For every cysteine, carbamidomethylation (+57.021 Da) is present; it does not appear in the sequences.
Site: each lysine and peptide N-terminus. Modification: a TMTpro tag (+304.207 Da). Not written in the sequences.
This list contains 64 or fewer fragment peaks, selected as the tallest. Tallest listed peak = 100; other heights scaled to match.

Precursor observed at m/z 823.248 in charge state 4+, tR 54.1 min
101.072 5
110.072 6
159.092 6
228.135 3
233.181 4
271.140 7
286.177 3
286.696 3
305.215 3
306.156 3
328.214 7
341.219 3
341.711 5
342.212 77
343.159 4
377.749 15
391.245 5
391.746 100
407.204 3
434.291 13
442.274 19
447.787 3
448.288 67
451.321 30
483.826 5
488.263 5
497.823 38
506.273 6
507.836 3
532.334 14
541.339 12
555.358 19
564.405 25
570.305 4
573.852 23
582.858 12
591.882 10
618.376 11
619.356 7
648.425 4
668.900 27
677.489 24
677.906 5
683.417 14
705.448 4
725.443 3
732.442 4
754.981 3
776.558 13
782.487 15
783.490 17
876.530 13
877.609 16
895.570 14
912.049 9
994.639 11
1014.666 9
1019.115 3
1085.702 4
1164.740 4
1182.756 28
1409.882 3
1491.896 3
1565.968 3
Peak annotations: [(451.321, "y1"), (564.405, "y2"), (677.489, "y3"), (776.558, "y4"), (877.609, "y5"), (1014.666, "y6"), (507.836, "y6²⁺"), (1085.702, "y7"), (1182.756, "y8"), (591.882, "y8²⁺"), (648.425, "y9²⁺"), (1409.882, "y10"), (705.448, "y10²⁺"), (754.981, "y11²⁺"), (1565.968, "y12"), (783.490, "y12²⁺"), (876.530, "y13²⁺"), (912.049, "y14²⁺"), (1019.115, "y16²⁺"), (442.274, "b1"), (555.358, "b2"), (683.417, "b3"), (342.212, "b3²⁺"), (782.487, "b4"), (391.746, "b4²⁺"), (895.570, "b5"), (448.288, "b5²⁺"), (994.639, "b6"), (497.823, "b6²⁺"), (541.339, "b7²⁺"), (677.906, "b10²⁺"), (434.291, "y1-NH3"), (1164.740, "y8-H2O"), (532.334, "b7-H2O²⁺"), (582.858, "b8-H2O²⁺"), (618.376, "b9-H2O²⁺"), (668.900, "b10-H2O²⁺"), (725.443, "b11-H2O²⁺"), (228.135, "internal QV"), (271.140, "internal GVN"), (286.177, "internal ATL"), (306.156, "internal PAH"), (341.219, "internal IQV"), (407.204, "internal PAHT"), (506.273, "internal PAHTV"), (619.356, "internal PAHTVI"), (101.072, "imm(Q)"), (110.072, "imm(H)"), (159.092, "imm(W)"), (305.215, "intact tag")]
Likeliest peptide: HIQVLVSTATLAWGVNLPAHTVIIK (near certain, 99%)
Molecular formula: C141[13C]14H255N35[15N]4O38
Monoisotopic mass: 3288.9571 Da
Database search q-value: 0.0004
Protein match: U5 small nuclear ribonucleoprotein 200 kDa helicase (SNRNP200, O75643)
Position in protein: 805-829
Observed mass: 3288.963 Da
Order not shown by the fragments: T8-A9

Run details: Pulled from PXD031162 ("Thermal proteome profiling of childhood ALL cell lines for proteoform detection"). This sample is of Homo sapiens origin. The sample: material: cells; health: childhood B cell precursor acute lymphoblastic leukemia; extract: soluble protein after heat treatment; fraction: 56. Protein digestion was performed with trypsin. Run on Q Exactive HF, fragmented with HCD.